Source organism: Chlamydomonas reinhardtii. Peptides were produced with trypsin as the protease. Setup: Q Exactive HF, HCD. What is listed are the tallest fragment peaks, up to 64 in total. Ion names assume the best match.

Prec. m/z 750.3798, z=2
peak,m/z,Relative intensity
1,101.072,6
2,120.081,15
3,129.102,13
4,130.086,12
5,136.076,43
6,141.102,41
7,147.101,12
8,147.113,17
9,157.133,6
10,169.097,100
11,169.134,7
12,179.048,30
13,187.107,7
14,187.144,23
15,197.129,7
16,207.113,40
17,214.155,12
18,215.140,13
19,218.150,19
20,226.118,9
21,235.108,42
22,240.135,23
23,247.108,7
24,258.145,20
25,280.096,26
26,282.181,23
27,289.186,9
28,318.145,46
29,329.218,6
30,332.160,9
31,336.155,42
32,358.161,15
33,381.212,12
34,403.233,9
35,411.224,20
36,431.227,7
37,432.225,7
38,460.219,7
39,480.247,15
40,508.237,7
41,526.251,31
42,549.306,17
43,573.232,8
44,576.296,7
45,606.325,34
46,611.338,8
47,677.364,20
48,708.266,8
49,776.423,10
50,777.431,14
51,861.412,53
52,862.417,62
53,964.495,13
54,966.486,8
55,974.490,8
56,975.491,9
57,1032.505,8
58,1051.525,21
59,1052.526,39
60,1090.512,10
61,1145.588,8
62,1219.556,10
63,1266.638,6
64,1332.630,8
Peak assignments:
147.11 → y1 +K
218.15 → y2 +A
289.19 → y3 +A
576.30 → y6 +SAE
861.41 → y9 +PGM
974.49 → y10 +L
169.10 → b2 +PA
282.18 → b3 +L
411.22 → b4 +E
526.25 → b5 +D
129.10 → y1-H2O
130.09 → y1-NH3
508.24 → b5-H2O
141.10 → a2
358.16 → LED internal
573.23 → PGMSAE internal
975.49 → y10 M+1
Best candidate: PALEDLPGMSAEAAK (good, 90%)
Formula: C64H106N16O23S
Theoretical neutral mass: 1498.7337 Da
Error: +7.5 ppm
Matched intensity: 33%
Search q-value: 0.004
Species: Chlamydomonas reinhardtii
Measured neutral mass: 1498.745 Da
Looks chimeric with: AYTISGMVAGPAYAK, 2+, precursor 750.38. Ions: b2 235.11, b3 336.16, y3 381.21, y5 549.31, y6 606.33, y7 677.36, y10 964.50, y11 1051.53